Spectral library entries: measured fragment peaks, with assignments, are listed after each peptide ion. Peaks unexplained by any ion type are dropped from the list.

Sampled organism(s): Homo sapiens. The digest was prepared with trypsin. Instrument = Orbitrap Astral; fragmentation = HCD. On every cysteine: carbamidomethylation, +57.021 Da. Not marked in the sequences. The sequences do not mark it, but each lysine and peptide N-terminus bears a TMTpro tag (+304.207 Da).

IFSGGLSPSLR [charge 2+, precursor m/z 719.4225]
112.087	112	immonium R-NH3
158.092	217	y1-NH3
175.119	999	y1
271.176	137	y2-NH3
288.202	118	y2
305.215	307	whole tag
315.165	101	internal-SGGL
349.148	94	internal-FSGG
390.302	398	a1
418.298	605	b1
437.248	71	y9++
455.259	576	y4-NH3
472.291	238	y4
559.319	174	y5
565.366	89	b2
766.438	159	b5
786.442	197	y8
851.525	205	a6
873.476	110	y9
879.525	128	b6
966.563	271	b7
1020.544	896	y10
1263.713	144	b10
Assignment confidence: 0.99

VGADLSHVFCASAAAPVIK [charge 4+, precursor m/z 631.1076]
110.071	299	immonium H
120.081	96	immonium F
169.133	474	internal-PV-CO
197.128	373	internal-PV
305.214	53	whole tag
380.766	321	y4++
416.283	49	y5++
451.318	635	y1
483.769	112	b7-H2O++
492.773	481	b7++
542.307	558	b8++
564.403	977	y2
615.841	442	b9++
647.368	180	b4
663.468	137	y3
695.857	446	b10++
731.375	356	b11++
760.523	432	y4
765.885	999	b12-H2O++
774.892	330	b12++
801.403	278	b13-H2O++
810.408	285	b13++
829.471	75	b6-H2O
845.928	279	b14++
847.484	188	b6
881.443	154	b15++
1083.618	52	b8
Assignment confidence: 0.99

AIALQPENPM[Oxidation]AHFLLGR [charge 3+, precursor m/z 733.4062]
110.071	335	immonium H
120.080	313	immonium F
341.146	304	internal-PEN
376.251	690	b1
489.338	393	b2
560.371	999	b3
605.382	216	y5
673.459	835	b4
699.360	153	y12++
742.432	242	y6
801.518	844	b5
813.473	188	y7
993.562	449	y9-CH4SO
1333.703	188	y12-CH4SO
1334.695	232	y12-CH4SO M+1
Assignment confidence: 0.99